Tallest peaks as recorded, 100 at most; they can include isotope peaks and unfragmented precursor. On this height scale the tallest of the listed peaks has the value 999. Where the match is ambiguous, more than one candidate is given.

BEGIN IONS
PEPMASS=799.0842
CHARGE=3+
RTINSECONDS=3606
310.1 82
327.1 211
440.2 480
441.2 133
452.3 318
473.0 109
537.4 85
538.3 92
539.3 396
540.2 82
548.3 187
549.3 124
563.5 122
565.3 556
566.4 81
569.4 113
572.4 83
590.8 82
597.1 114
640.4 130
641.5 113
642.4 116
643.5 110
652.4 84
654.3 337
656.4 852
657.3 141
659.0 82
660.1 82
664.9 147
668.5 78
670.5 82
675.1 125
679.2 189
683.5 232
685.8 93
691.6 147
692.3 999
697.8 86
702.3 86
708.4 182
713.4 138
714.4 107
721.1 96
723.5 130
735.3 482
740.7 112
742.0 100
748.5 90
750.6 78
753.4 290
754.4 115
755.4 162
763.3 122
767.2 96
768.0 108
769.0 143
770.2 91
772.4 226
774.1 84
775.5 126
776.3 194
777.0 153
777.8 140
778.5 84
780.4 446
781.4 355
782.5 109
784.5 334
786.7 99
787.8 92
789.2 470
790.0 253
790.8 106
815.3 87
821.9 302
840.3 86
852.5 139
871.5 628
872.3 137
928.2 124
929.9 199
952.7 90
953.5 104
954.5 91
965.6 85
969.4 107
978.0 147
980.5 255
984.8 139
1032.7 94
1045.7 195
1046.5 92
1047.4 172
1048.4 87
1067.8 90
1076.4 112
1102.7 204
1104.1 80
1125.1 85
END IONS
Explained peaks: b16^2 at 871.5, y8-H2O at 735.3, y6-H2O at 539.3, y7 at 654.3, b15^2 at 821.9, y8 at 753.4, y10 at 980.5, b14^2 at 772.4, b13^2 at 708.4, y9 at 852.5, y13^2 at 640.4, y8 iso1 at 754.4, b22^2 at 1125.1, y6-H2O iso1 at 540.2, b22^3 at 750.6
Best candidate: SFHMKEPMGALVSQVVPNGPAAK, probability 90%
Modifications: none
Chemical formula: C106H171N29O30S2
Explained intensity: 21%
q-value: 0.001
Order not fixed by the main ion series: S1-A10, L11-S13, P17-A22

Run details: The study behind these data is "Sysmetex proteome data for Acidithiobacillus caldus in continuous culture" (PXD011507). In terms of species, the sample is from Acidithiobacillus caldus. Sample details: strain: DSM 8584; genome: GCF_000175575.2; setting: axenic continuous culture, 38 °C; medium: Mackintosh basal salt medium with 5 mM potassium tetrathionate, pH 2.0. Proteolysis: trypsin. Instrument used: LTQ Orbitrap Elite. Fragmentation used: CID. Fragment masses are of low resolution, good to about 0.5 m/z.